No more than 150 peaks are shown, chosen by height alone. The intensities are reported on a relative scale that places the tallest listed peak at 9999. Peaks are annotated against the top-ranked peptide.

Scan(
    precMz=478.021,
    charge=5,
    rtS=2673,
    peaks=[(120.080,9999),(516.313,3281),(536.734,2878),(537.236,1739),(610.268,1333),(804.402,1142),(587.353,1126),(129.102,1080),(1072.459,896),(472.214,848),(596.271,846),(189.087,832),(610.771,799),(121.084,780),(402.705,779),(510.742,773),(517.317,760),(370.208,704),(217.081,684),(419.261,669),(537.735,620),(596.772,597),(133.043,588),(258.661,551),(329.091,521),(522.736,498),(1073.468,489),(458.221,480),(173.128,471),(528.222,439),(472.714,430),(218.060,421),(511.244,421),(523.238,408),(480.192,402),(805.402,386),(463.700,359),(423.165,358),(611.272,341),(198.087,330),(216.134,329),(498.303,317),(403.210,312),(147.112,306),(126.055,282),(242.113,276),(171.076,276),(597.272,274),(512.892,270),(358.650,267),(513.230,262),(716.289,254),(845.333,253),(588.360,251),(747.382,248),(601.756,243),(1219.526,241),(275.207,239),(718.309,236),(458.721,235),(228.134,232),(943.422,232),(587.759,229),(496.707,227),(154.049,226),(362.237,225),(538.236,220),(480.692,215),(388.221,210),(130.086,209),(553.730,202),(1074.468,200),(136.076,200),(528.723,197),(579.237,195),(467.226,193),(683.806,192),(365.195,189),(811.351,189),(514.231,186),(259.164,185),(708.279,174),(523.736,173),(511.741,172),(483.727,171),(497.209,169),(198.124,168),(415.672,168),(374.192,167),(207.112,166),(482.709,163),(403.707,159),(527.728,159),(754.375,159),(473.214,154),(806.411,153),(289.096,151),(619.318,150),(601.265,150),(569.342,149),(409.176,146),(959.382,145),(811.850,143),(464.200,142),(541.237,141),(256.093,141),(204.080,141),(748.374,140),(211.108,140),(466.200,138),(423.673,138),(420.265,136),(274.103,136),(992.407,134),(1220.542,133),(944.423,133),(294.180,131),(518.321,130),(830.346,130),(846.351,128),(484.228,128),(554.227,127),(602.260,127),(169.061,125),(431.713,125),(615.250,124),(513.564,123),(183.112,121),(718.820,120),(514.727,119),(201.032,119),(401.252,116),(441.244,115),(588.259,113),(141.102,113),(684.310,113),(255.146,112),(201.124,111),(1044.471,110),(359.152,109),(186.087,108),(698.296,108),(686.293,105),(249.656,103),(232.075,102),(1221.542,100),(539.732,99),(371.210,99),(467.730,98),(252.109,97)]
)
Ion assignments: 120.080 imm(F), 121.084 imm(F) 13C, 129.102 y1-H2O, 130.086 y1-NH3, 133.043 imm(C(cam)), 147.112 y1, 189.087 internal SE-CO, 198.124 internal SK-H2O, 204.080 internal C[Carbamidomethyl]A-CO, 211.108 b2-NH3, 216.134 internal SK, 217.081 internal SE, 218.060 internal GC[Carbamidomethyl], 228.134 b2, 232.075 internal C[Carbamidomethyl]A, 242.113 internal PGS, 249.656 y5-H2O++, 252.109 internal NH, 256.093 internal SEG-H2O, 258.661 y5++, 259.164 y5++ 13C, 274.103 internal SEG, 275.207 y2, 289.096 internal GC[Carbamidomethyl]A, 294.180 y6++, 362.237 y3, 365.195 b3, 370.208 internal PGSK, 371.210 internal PGSK 13C, 374.192 y7++, 401.252 y4-H2O, 402.705 y8++, 403.210 y8++ 13C, 419.261 y4, 420.265 y4 13C, 458.221 y9-H2O++, 458.721 y9-H2O++ 13C, 463.700 b7-NH3++, 464.200 b7-NH3++ 13C, 467.226 y9++, 467.730 y9++ 13C, 472.214 b7++, 472.714 b7++ 13C, 473.214 b7++ 13C2, 498.303 y5-H2O, 510.742 y10++, 511.244 y10++ 13C, 511.741 y10++ 13C2, 516.313 y5, 517.317 y5 13C, 518.321 y5 13C2, 527.728 b8-H2O++, 528.222 b12+++, 536.734 b8++, 537.236 b8++ 13C, 537.735 b8++ 13C2, 538.236 b8++ 13C3, 569.342 y6-H2O, 579.237 internal C[Carbamidomethyl]RFD, 587.353 y6, 588.360 y6 13C, 597.272 precursor++++, 601.265 b9-H2O++, 601.756 b9-NH3++, 602.260 b9-NH3++ 13C, 610.268 b9++, 610.771 b9++ 13C, 611.272 b9++ 13C2, 683.806 b10++, 684.310 b10++ 13C, 718.309 b11-H2O++, 747.382 y7, 804.402 y8, 805.402 y8 13C, 806.411 y8 13C2, 943.422 b7, 944.423 b7 13C, 1044.471 a8, 1072.459 b8, 1073.468 b8 13C, 1074.468 b8 13C2, 1219.526 b9
Best match: INHC[Carbamidomethyl]RFDEFFSEGC[Carbamidomethyl]APGSKK
Estimated probability: 0.99
Molecular formula: C103H152N30O32S2
Monoisotopic mass: 2385.0630 Da
Bond coverage: 15 of 19
Source protein: Serotransferrin (TF, P02787)
Precursor neutral mass: 2385.069 Da

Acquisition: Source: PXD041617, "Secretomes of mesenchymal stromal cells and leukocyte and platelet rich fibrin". Organism of origin: Homo sapiens. Sample conditions: material: L-PRF conditioned medium; extract: conditioned medium, 3 kDa ultrafiltration. Enzymatic digestion was performed using trypsin. MS2 spectra: HCD, acquired on LTQ Orbitrap Elite.